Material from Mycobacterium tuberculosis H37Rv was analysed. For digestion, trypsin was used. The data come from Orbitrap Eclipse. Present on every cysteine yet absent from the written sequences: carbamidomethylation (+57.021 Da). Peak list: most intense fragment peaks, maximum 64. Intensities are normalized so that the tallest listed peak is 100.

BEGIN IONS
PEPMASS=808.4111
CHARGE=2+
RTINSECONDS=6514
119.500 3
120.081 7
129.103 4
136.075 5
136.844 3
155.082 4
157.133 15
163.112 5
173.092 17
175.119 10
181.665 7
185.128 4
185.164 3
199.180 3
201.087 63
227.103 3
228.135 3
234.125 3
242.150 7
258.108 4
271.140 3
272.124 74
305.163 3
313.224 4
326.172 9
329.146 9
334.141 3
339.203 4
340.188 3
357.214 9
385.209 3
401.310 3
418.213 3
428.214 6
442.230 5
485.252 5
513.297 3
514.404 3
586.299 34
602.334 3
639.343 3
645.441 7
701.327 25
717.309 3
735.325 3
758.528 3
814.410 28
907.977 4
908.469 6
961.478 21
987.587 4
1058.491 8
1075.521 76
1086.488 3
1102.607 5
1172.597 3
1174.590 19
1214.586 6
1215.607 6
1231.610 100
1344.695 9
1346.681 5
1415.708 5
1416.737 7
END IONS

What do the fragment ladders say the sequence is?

Precursor (2+) at m/z 808.4111: neutral mass 1614.808 Da.

The y ladder begins at 19.018 (water plus a proton) and is read from the C-terminus:
y1 175.119: +156.101 = R
y3 485.252: +310.133 = a gap that fits F + Y (order open)
y4 586.299: +101.047 = T
y5 701.327: +115.028 = D
y6 814.410: +113.083 = L/I
y7 961.478: +147.068 = F
y8 1075.521: +114.043 = N
y9 1174.590: +99.069 = V
y10 1231.610: +57.020 = G
y11 1344.695: +113.085 = L/I
Remainder from the last y ion to MH+: 271.12 = a gap that fits D + R (order open)

Take a proton (1.007) as the start and read the b series from the N-terminus:
b2 201.087: +200.080 = a gap that fits A + E (order open)
b3 272.124: +71.037 = A
b4 385.209: +113.085 = L/I
b5 442.230: +57.021 = G

What the steps support is <200.080>ALGVNFLDT<310.133>R; they leave the rest open. Any L could be I.

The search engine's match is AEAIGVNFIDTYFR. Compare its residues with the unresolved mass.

The gap of 200.080 is AE, calculated 200.080.
The gap of 310.133 is YF, calculated 310.132.
Its calculated mass is 1614.804 Da, and the precursor gives 1614.808.

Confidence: 0.99
Ions assigned:
m/z 1231.610: y(10)
m/z 1075.521: y(8)
m/z 272.124: b(3)
m/z 201.087: b(2)
m/z 586.299: y(4)
m/z 814.410: y(6)
m/z 701.327: y(5)
m/z 961.478: y(7)
m/z 1174.590: y(9)
m/z 173.092: a(2)
m/z 157.133: internal-AI-CO
m/z 175.119: y(1)
m/z 357.214: a(4)
m/z 1344.695: y(11)
m/z 1058.491: y(8)-NH3
m/z 120.081: F immonium
m/z 242.150: internal-AIG
m/z 1214.586: y(10)-NH3
m/z 442.230: b(5)
m/z 485.252: y(3)
m/z 136.075: Y immonium
m/z 185.128: internal-AI
m/z 271.140: internal-GVN
m/z 385.209: b(4)
m/z 305.163: y(2)-NH3